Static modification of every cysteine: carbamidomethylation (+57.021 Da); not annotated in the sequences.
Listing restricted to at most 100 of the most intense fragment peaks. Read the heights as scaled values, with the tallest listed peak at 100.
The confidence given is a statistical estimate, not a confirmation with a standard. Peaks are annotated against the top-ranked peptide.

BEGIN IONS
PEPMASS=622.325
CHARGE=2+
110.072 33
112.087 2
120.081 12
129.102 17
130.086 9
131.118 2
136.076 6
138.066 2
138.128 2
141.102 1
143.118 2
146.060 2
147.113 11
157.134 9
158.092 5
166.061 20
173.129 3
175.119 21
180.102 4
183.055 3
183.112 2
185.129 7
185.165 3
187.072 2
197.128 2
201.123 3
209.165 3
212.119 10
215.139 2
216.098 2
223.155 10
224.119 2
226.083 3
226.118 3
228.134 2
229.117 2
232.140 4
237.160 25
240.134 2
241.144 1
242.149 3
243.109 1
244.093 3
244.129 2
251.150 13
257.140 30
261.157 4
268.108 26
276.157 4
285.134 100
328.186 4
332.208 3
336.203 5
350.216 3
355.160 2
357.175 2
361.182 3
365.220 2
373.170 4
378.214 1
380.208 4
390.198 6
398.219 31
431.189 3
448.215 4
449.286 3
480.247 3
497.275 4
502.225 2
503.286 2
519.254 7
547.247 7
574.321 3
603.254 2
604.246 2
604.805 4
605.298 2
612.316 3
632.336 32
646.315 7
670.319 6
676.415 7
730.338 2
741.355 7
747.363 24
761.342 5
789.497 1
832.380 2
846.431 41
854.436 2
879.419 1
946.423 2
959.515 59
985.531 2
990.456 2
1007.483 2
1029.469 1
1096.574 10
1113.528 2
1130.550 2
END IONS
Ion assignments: y1+ at 175.119 | y4+ at 448.215 | y5+ at 519.254 | y6+ at 632.336 | y7+ at 747.363 | y8+ at 846.431 | y9+ at 959.515 | y10+ at 1096.574 | b2+ at 285.134 | b3+ at 398.219 | b5+ at 612.316 | y1-NH3+ at 158.092 | y4-NH3+ at 431.189 | y5-NH3+ at 502.225 | y7-NH3+ at 730.338 | b3-H2O+ at 380.208 | a2+ at 257.140 | internal LA-CO at 157.134 | internal LA at 185.129 | internal DL-CO at 201.123 | internal AGS at 216.098 | internal HL-CO at 223.155 | internal DL at 229.117 | internal LAG at 242.149 | internal HL at 251.150 | internal LVD at 328.186 | internal HLV at 350.216 | internal DLAG at 357.175 | imm H at 110.072 | imm R-NH3 at 112.087 | imm F at 120.081
Top candidate: FHLVDLAGSER (almost certain)
PTMs: none | Elemental formula: C55H86N16O17 | Theoretical neutral mass: 1242.6357 Da | Explained intensity: 62% | Precursor neutral mass: 1242.635 Da | Order not shown by the fragments: G8-E10

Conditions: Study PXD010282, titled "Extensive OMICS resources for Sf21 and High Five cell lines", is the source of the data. Species listed for the study: Spodoptera frugiperda and Trichoplusia ni. Experimental condition: strain: Sf21; material: cells; extract: tryptic peptides, high pH reversed-phase prefractionated; method: MaxQuant Andromeda peak list, HCD FTMS. Peptides were produced with trypsin as the protease. Fragment peaks have been charge-reduced to 1+ wherever their charge could be determined.